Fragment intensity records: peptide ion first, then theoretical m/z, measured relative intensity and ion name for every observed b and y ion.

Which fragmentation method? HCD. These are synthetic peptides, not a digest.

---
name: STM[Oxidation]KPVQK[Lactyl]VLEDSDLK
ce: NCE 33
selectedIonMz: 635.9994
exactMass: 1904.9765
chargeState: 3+
peaks:
  147.113: 18  # y1
  189.087: 13  # b2
  260.197: 31  # y2
  336.122: 4  # b3
  375.224: 7  # y3
  394.702: 2  # b7++
  410.208: 3  # y7++
  462.256: 24  # y4
  464.217: 4  # b4
  494.760: 18  # b8++
  544.294: 2  # b9++
  561.270: 2  # b5
  577.283: 28  # y5
  660.339: 9  # b6
  706.325: 46  # y6
  721.891: 3  # y12++
  766.387: 1  # b13++
  785.938: 6  # y13++
  788.397: 20  # b7
  819.409: 100  # y7
  859.456: 4  # y14++
  918.478: 44  # y8
  988.513: 14  # b8
  1087.582: 5  # b9
  1118.594: 16  # y9
  1246.652: 3  # y10
  1442.774: 9  # y12

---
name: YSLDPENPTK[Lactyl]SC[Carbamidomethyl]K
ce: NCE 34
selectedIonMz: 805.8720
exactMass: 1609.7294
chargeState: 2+
peaks:
  147.113: 17  # y1
  251.103: 100  # b2
  364.187: 3  # b3
  479.214: 40  # b4
  576.266: 6  # b5
  705.309: 6  # b6
  732.819: 2  # b12++
  819.352: 5  # b7
  1017.452: 12  # b9

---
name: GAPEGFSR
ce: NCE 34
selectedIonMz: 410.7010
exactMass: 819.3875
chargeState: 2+
peaks:
  129.066: 3  # b2
  175.119: 77  # y1
  226.119: 6  # b3
  262.151: 13  # y2
  409.219: 22  # y3
  412.183: 2  # b5
  466.241: 40  # y4
  595.283: 1  # y5
  692.336: 100  # y6

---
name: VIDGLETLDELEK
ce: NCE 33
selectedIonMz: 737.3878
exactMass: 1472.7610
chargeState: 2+
peaks:
  147.113: 7  # y1
  213.160: 35  # b2
  276.155: 9  # y2
  328.187: 10  # b3
  385.208: 24  # b4
  389.239: 15  # y3
  498.292: 3  # b5
  518.282: 24  # y4
  631.312: 1  # y11++
  633.309: 23  # y5
  728.383: 2  # b7
  746.393: 19  # y6
  847.441: 42  # y7
  976.483: 53  # y8
  1085.536: 2  # b10
  1089.567: 11  # y9
  1146.589: 37  # y10
  1261.616: 100  # y11
  1374.700: 5  # y12

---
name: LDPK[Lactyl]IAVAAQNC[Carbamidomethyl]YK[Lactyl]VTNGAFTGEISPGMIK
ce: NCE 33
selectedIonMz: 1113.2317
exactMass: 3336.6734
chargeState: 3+
peaks:
  147.113: 79  # y1
  229.118: 41  # b2
  526.287: 30  # b4
  545.312: 100  # y5
  632.344: 74  # y6
  639.371: 28  # b5
  809.477: 40  # b7
  931.492: 29  # y9
  1421.709: 74  # y14

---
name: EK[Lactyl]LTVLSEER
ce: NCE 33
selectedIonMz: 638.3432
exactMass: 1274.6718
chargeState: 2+
peaks:
  175.119: 13  # y1
  304.162: 17  # y2
  330.166: 34  # b2
  433.204: 5  # y3
  443.250: 11  # b3
  520.236: 35  # y4
  544.298: 2  # b4
  573.822: 1  # y9++
  633.320: 66  # y5
  643.366: 1  # b5
  732.389: 42  # y6
  833.436: 100  # y7
  946.520: 97  # y8
  1146.636: 1  # y9

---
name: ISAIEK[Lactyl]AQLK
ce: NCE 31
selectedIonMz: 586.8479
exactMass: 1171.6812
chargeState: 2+
peaks:
  147.113: 100  # y1
  201.123: 26  # b2
  260.197: 7  # y2
  272.160: 23  # b3
  385.245: 3  # b4
  388.255: 8  # y3
  394.729: 3  # y6++
  451.271: 3  # y7++
  459.293: 11  # y4
  514.287: 4  # b5
  659.409: 12  # y5
  714.403: 1  # b6
  788.451: 41  # y6
  901.535: 16  # y7
  972.572: 19  # y8
  1059.604: 24  # y9